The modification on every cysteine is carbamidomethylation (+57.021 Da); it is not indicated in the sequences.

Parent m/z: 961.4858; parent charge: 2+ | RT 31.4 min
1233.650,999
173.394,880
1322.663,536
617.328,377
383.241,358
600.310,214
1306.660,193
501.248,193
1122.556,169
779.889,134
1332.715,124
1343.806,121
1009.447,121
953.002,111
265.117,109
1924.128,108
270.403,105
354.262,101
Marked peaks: y9 (1009.447) | y10 +L (1122.556) | y12 +TV (1322.663) | y14++ +HV (779.889) | b2 +TY (265.117) | b4 +VH (501.248) | b5 +V (600.310) | y3-H2O (383.241)
Best candidate: TYVHVTVLEYDSGGP[Oxidation]LR
Confidence: less likely
Runners-up: n/a
Precursor neutral mass: 1920.957 Da

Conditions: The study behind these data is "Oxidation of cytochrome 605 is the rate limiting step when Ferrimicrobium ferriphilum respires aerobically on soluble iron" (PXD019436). Sample organism: Ferrimicrobium acidiphilum DSM 19497. Recorded for this sample: run type: fraction series; strain: DSM 19497; material: cells; fraction: basic reverse phase fraction 10. Cleaved with trypsin. Acquisition: HCD on Orbitrap Fusion.